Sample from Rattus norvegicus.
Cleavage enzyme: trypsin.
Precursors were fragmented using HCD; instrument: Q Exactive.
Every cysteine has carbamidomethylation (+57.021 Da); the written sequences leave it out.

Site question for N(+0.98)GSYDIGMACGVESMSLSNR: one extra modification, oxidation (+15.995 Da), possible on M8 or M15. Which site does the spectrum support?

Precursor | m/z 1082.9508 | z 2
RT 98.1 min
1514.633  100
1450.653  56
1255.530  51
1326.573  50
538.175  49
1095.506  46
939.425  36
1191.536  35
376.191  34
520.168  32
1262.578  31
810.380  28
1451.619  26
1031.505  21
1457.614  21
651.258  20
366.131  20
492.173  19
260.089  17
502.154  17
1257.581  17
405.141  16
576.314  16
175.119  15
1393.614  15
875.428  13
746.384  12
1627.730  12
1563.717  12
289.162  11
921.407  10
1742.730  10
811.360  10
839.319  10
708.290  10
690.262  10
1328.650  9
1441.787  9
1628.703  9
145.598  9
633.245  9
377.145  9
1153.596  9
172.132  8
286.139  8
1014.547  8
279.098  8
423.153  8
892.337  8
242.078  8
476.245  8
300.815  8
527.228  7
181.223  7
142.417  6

The position is M15, as in N(+0.98)GSYDIGMACGVESM(+15.99)SLSNR. Fits M15, not M8: y(10) at 1095.506, y(11) at 1255.530 and y(12) at 1326.573.

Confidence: 0.99
What each peak is: y(14) at 1514.63, y(11) at 1255.53, y(12) at 1326.57, b(5) at 538.18, y(10) at 1095.51, y(8) at 939.43, y(11)-CH4SO at 1191.54, y(3) at 376.19, b(5)-H2O at 520.17, y(12)-CH4SO at 1262.58, y(7) at 810.38, y(10)-CH4SO at 1031.51, y(13) at 1457.61, b(6) at 651.26, internal-SYD at 366.13, b(3) at 260.09, b(4)-H2O at 405.14, y(5) at 576.31, y(1) at 175.12, y(13)-CH4SO at 1393.61, y(15) at 1627.73, y(15)-CH4SO at 1563.72, y(2) at 289.16, y(8)-H2O at 921.41, y(16) at 1742.73, b(8) at 839.32, b(7) at 708.29, b(7)-H2O at 690.26, b(6)-H2O at 633.25, internal-DIG at 286.14, internal-YD at 279.10, b(4) at 423.15, b(9)-H2O at 892.34, b(3)-H2O at 242.08